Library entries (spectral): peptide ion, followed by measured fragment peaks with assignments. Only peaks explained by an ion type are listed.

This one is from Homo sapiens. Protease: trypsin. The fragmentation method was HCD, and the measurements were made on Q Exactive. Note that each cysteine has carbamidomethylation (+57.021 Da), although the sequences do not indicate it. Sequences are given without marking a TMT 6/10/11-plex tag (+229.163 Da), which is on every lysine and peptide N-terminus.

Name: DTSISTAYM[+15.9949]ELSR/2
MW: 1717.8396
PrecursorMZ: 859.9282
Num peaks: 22
136.076 49 immonium Y
158.092 23 y1-NH3
175.119 80 y1
230.170 100 cleaved tag
245.124 23 y2-NH3
262.151 15 y2
345.198 57 b1
375.235 19 y3
418.250 17 a2
446.245 22 b2
504.279 16 y4
505.281 20 a3
533.277 48 b3
618.367 19 a4
646.362 32 b4
733.394 26 b5
816.432 18 b6-H2O
834.443 17 b6
887.467 18 b7-H2O
905.479 34 b7
906.483 35 b7 M+1
1009.495 16 y9-CH4SO
Assignment confidence: 99%

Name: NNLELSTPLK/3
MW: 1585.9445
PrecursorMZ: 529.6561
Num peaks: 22
102.055 8 immonium E
183.149 12 PL-CO internal
211.144 4 PL internal
230.170 21 cleaved tag
293.710 27 y3²⁺
344.213 9 b1
376.276 58 y1
430.261 4 a2
458.257 63 b2
489.361 45 y2
543.346 12 a3
571.341 49 b3
586.414 85 y3
672.389 13 a4
683.358 4 b4-NH3
687.461 7 y4
700.384 100 b4
774.494 6 y5
813.468 17 b5
872.506 3 a6
882.490 21 b6-H2O
900.501 11 b6
Assignment confidence: 99%